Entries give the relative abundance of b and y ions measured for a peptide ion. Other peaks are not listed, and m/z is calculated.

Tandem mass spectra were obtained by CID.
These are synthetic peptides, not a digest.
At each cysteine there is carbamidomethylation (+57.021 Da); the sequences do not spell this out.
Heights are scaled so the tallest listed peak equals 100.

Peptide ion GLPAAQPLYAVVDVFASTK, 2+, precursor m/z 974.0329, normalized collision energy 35
268.17:0.02(b3) 335.19:0.85(y3)
339.20:1.56(b4) 406.23:1.40(y4)
410.24:8.58(b5) 483.27:0.06(y9^2+)
538.30:18.35(b6) 553.30:3.77(y5)
600.32:0.39(y11^2+) 635.35:1.35(b7)
652.37:3.73(y6) 748.44:3.62(b8)
767.39:6.87(y7) 804.94:0.71(y15^2+)
840.45:2.93(y16^2+) 866.46:9.13(y8)
911.50:10.08(b9) 945.52:1.33(y18^2+)
965.53:7.62(y9) 982.54:1.60(b10)
1036.57:15.10(y10) 1081.60:4.10(b11)
1180.67:3.60(b12) 1199.63:8.69(y11)
1295.70:2.35(b13) 1312.71:2.88(y12)
1394.77:2.68(b14) 1409.77:100.00(y13)
1537.83:14.45(y14) 1541.84:1.29(b15)
1608.86:4.64(y15) 1612.87:1.07(b16)
1679.90:0.85(y16) 1699.91:0.26(b17)
1776.95:0.50(y17) 1800.95:0.47(b18)

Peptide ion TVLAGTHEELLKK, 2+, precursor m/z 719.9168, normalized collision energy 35
275.21:5.24(y2) 314.21:7.65(b3)
380.23:0.81(y6^2+) 385.24:5.21(b4)
388.29:6.81(y3) 405.21:0.60(b8^2+)
442.27:6.29(b5) 469.73:2.29(b9^2+)
499.29:5.00(y8^2+) 501.38:14.84(y4)
526.27:2.98(b10^2+) 527.80:15.70(y9^2+)
543.31:4.06(b6) 563.32:41.28(y10^2+)
619.86:100.00(y11^2+) 630.42:13.22(y5)
669.39:10.66(y12^2+) 680.37:22.67(b7)
759.46:12.51(y6) 809.42:8.31(b8)
896.52:25.27(y7) 938.46:12.72(b9)
997.57:17.20(y8) 1051.54:18.92(b10)
1054.59:43.85(y9) 1125.63:29.49(y10)
1164.63:59.23(b11) 1238.71:20.50(y11)
1292.72:20.98(b12)

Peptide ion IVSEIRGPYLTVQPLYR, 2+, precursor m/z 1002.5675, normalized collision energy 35
300.19:0.28(b3) 338.18:1.08(y2)
429.23:2.49(b4) 451.27:1.05(y3)
495.29:0.30(y8^2+) 508.28:0.25(b9^2+)
542.32:2.19(b5) 548.32:15.81(y4)
615.35:0.57(b11^2+) 625.35:1.47(y10^2+)
664.88:0.38(b12^2+) 676.38:6.00(y5)
698.42:17.82(b6) 731.91:5.70(y12^2+)
755.44:3.89(b7) 775.45:6.54(y6)
777.44:1.48(b14^2+) 788.45:100.00(y13^2+)
852.98:2.17(y14^2+) 876.49:15.12(y7)
896.49:6.14(y15^2+) 915.51:1.15(b16^2+)
989.58:5.97(y8) 1015.56:2.75(b9)
1128.64:5.91(b10) 1152.64:2.22(y9)
1229.69:5.11(b11) 1249.69:17.99(y10)
1306.72:58.74(y11) 1328.76:10.61(b12)
1456.82:32.35(b13) 1462.82:0.33(y12)
1553.87:0.21(b14) 1575.90:0.26(y13)
1666.95:3.50(b15) 1704.94:0.10(y14)
1830.02:11.51(b16)

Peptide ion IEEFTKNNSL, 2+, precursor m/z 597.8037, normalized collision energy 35
219.13:6.90(y2) 243.13:58.11(b2)
288.16:0.27(y5^2+) 333.18:1.91(y3)
338.68:0.41(y6^2+) 372.18:29.47(b3)
374.70:0.13(b6^2+) 412.22:0.76(y7^2+)
431.72:0.49(b7^2+) 447.22:5.29(y4)
476.74:5.65(y8^2+) 488.74:11.92(b8^2+)
519.24:21.55(b4) 532.26:65.09(b9^2+)
541.26:13.28(y9^2+) 575.31:47.58(y5)
620.29:11.98(b5) 676.36:46.24(y6)
748.39:8.32(b6) 823.43:50.10(y7)
862.43:5.30(b7) 952.47:100.00(y8)
976.47:14.76(b8) 1063.51:7.57(b9)
1081.52:6.08(y9)

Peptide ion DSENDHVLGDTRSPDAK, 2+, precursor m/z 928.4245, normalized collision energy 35
332.11:1.88(b3) 333.18:1.14(y3)
430.23:4.87(y4) 445.22:0.10(y8^2+)
446.15:0.80(b4) 484.21:0.16(b9^2+)
517.26:5.50(y5) 530.28:0.35(y10^2+)
561.18:3.39(b5) 579.81:0.64(y11^2+)
592.25:0.36(b11^2+) 648.34:54.54(y12^2+)
670.30:5.53(b12^2+) 673.36:3.90(y6)
698.24:18.54(b6) 705.85:4.34(y13^2+)
713.81:2.42(b13^2+) 762.87:23.85(y14^2+)
774.41:93.46(y7) 797.31:36.33(b7)
819.85:100.00(b15^2+) 827.40:3.58(y15^2+)
855.37:14.48(b16^2+) 870.91:85.06(y16^2+)
889.44:6.93(y8) 910.39:63.09(b8)
946.46:22.89(y9) 967.41:9.03(b9)
1059.54:41.33(y10) 1082.44:74.32(b10)
1158.61:14.99(y11) 1183.49:1.91(b11)
1295.67:13.77(y12) 1339.59:6.96(b12)
1410.70:1.46(y13) 1426.62:4.48(b13)
1523.67:2.02(b14) 1524.74:2.42(y14)
1638.70:14.22(b15) 1653.78:0.52(y15)
1709.74:0.15(b16)

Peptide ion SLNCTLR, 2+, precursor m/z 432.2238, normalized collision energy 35
175.12:3.67(y1) 201.12:23.91(b2)
275.14:1.58(y4^2+) 288.20:3.41(y2)
315.17:3.76(b3) 332.17:32.10(y5^2+)
389.25:14.40(y3) 475.20:2.49(b4)
549.28:15.25(y4) 576.24:0.70(b5)
663.32:100.00(y5) 689.33:1.57(b6)
776.41:0.33(y6)

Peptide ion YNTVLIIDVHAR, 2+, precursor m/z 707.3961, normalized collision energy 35
246.16:5.23(y2) 278.11:11.19(b2)
355.70:0.37(y6^2+) 379.16:11.68(b3)
383.21:14.16(y3) 412.24:1.46(y7^2+)
468.78:4.42(y8^2+) 478.23:6.19(b4)
482.28:50.20(y4) 518.32:5.98(y9^2+)
568.84:24.52(y10^2+) 591.31:13.00(b5)
597.31:42.24(y5) 620.34:0.96(b11^2+)
625.86:6.20(y11^2+) 710.39:2.31(y6)
817.48:4.60(b7) 823.48:79.05(y7)
932.51:6.90(b8) 936.56:100.00(y8)
1031.58:3.82(b9) 1035.63:17.77(y9)
1136.68:10.39(y10) 1168.64:7.90(b10)
1239.67:4.84(b11) 1250.72:0.22(y11)

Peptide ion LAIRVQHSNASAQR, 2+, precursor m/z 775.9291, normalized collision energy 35
298.21:2.60(b3) 303.18:6.43(y2)
367.18:2.37(y7^2+) 374.21:8.15(y3)
435.71:5.54(y8^2+) 453.27:5.88(b8^2+)
454.31:47.58(b4) 461.25:18.53(y4)
510.29:21.46(b9^2+) 532.28:37.52(y5)
545.81:24.57(b10^2+) 549.28:6.34(y10^2+)
553.38:16.17(b5) 589.33:23.69(b11^2+)
624.84:26.20(b12^2+) 627.33:17.11(y11^2+)
646.33:34.11(y6) 681.44:56.15(b6)
683.87:15.16(y12^2+) 688.87:45.41(b13^2+)
719.39:10.00(y13^2+) 733.36:81.01(y7)
818.50:42.48(b7) 870.42:100.00(y8)
905.53:40.62(b8) 998.48:84.91(y9)
1019.57:33.72(b9) 1090.61:26.27(b10)
1097.54:98.73(y10) 1177.64:13.82(b11)
1248.68:39.55(b12) 1376.74:77.54(b13)

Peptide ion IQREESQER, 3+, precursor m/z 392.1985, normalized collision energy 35
175.12:7.76(y1) 199.63:5.02(b3^2+)
216.61:4.06(y3^2+) 242.15:9.34(b2)
260.13:5.72(y4^2+) 264.15:3.91(b4^2+)
304.16:14.18(y2) 328.67:10.65(b5^2+)
372.19:19.60(b6^2+) 432.22:45.14(y3)
436.22:3.42(b7^2+) 467.22:100.00(y7^2+)
500.74:4.48(b8^2+) 519.25:16.89(y4)
527.29:3.00(b4) 531.25:94.92(y8^2+)
648.29:3.95(y5) 656.34:3.59(b5)
743.37:0.78(b6) 777.34:0.38(y6)

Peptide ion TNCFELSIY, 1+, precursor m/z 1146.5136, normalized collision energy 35
376.13:1.09(b3) 382.20:0.33(y3)
495.28:0.67(y4) 523.20:3.46(b4)
624.32:2.55(y5) 652.24:11.85(b5)
765.32:28.39(b6) 771.39:3.51(y6)
852.36:25.51(b7) 931.42:4.46(y7)
965.44:100.00(b8) 1045.47:0.02(y8)

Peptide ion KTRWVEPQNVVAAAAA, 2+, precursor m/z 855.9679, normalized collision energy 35
303.17:0.21(y4) 374.20:1.18(y5)
386.25:0.87(b3) 473.27:1.14(y6)
513.28:0.33(b8^2+) 570.30:0.75(b9^2+)
572.33:1.24(b4) 572.34:1.24(y7)
619.84:5.09(b10^2+) 669.37:11.13(b11^2+)
671.40:7.28(b5) 686.38:0.74(y8)
704.89:21.58(b12^2+) 740.41:26.22(b13^2+)
741.40:14.09(y14^2+) 775.93:81.40(b14^2+)
791.92:2.13(y15^2+) 800.44:27.49(b6)
811.44:100.00(b15^2+) 814.44:1.17(y9)
897.49:0.78(b7) 911.49:10.73(y10)
1025.55:2.98(b8) 1040.54:2.00(y11)
1139.60:2.72(b9) 1139.61:2.72(y12)
1238.66:9.80(b10) 1325.68:1.27(y13)
1337.73:7.76(b11) 1408.77:1.78(b12)
1479.81:0.57(b13) 1481.79:0.68(y14)
1550.84:0.16(b14) 1582.83:0.83(y15)